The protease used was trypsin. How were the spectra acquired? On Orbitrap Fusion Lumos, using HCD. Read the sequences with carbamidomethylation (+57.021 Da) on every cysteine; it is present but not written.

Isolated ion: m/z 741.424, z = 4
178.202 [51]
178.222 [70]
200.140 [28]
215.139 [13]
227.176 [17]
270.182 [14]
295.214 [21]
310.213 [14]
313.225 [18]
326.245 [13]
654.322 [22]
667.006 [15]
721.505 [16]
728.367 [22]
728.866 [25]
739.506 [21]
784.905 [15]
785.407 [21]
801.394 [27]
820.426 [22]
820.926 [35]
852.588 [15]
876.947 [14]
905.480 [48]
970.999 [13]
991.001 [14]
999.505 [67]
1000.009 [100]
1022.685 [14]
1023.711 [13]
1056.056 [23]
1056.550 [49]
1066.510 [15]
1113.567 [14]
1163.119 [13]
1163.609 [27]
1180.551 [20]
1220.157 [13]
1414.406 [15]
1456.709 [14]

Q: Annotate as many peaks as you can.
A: 654.32 y5, 801.39 y6, 1066.51 y8, 1180.55 y9, 728.37 y11^2, 784.91 y12^2, 820.43 y13^2, 905.48 y15^2, 971.00 y16^2, 999.51 y17^2, 1056.06 y18^2, 1163.12 y20^2, 200.14 b2, 313.23 b3, 739.51 b7, 852.59 b8, 1022.69 b10, 991.00 y17-NH3^2, 295.21 b3-H2O, 721.51 b7-H2O, 215.14 int LT, 227.18 int LI, 326.25 int LIV, 728.87 y11^2 isotope, 785.41 y12^2 isotope, 820.93 y13^2 isotope, 1000.01 y17^2 isotope, 1056.55 y18^2 isotope

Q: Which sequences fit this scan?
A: AKLIVLTLLGMGLALFKNHQFSYQTR [high, 99%]

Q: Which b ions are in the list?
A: b2, b3, b7, b8 and b10.

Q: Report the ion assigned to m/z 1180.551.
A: The m/z 1180.551 peak is y9, meaning the last 9 residues (NHQFSYQTR), charge 1+.